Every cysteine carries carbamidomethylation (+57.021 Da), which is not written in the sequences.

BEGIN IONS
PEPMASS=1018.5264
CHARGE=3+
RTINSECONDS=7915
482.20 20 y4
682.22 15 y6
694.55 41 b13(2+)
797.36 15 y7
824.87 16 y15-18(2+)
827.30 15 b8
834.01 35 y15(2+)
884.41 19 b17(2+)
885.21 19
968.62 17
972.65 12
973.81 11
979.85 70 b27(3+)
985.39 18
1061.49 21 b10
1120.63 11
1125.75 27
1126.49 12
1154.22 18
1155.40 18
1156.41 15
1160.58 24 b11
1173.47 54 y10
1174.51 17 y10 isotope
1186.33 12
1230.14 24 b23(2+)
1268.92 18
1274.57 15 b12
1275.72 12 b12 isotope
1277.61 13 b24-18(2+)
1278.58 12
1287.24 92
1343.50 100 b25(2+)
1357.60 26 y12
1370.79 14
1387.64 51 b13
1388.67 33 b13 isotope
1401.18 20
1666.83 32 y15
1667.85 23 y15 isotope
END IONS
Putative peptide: DAQAIKEASFVNIPVIALCDTDSILNHV (0.99)
Modified residues: only the fixed ones
Elemental formula: C134H217N35O44S
Monoisotopic mass: 3052.5539 Da
Matched intensity: 67%
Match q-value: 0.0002

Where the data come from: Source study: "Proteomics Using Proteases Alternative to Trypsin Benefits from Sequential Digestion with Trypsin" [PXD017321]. Taxonomy: Schizosaccharomyces pombe OY26. The sample: strain: oy26; material: whole cell lysate; extract: in-gel digest with AspN. For digestion, Asp-N was used. For these measurements the instrument was LTQ Orbitrap Elite and fragmentation was done by CID. Fragments were measured at unit resolution, so match them within 0.5 m/z.